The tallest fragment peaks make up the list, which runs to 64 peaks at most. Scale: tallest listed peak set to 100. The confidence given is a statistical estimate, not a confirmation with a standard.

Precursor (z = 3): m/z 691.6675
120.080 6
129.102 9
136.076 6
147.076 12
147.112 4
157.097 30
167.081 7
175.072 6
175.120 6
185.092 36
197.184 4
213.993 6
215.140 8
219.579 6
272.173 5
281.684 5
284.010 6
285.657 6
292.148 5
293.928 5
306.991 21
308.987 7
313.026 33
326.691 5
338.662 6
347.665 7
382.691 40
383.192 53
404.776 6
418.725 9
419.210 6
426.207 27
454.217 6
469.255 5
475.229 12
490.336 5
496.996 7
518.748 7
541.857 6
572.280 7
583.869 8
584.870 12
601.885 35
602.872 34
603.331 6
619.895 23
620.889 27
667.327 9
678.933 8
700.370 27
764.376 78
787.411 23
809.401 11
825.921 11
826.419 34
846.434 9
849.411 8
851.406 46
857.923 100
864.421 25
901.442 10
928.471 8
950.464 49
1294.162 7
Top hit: SSPSPPFGHSAAVSPTFM(ox)PR
Confidence in the match: 99%
Theoretical neutral mass: 2071.9786 Da; Precursor mass error: +1.0 ppm; Intensity explained: 43%; Order not fixed by the main ion series: P6-A12, T16-F17
What each peak is:
imm. F 120.080
a2 147.076
b2 175.072
y1 175.120
y2 272.173
y6(2+) 382.691
y3 419.210
y7(2+) 426.207
y5 667.327
y6 764.376
y7-CH4SO 787.411
y15(2+) 809.401
y16-CH4SO(2+) 825.921
y16-NH3(2+) 849.411
y7 851.406
y16(2+) 857.923
y17(2+) 901.442
y8 950.464

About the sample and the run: Species: Homo sapiens. Fragmented by HCD.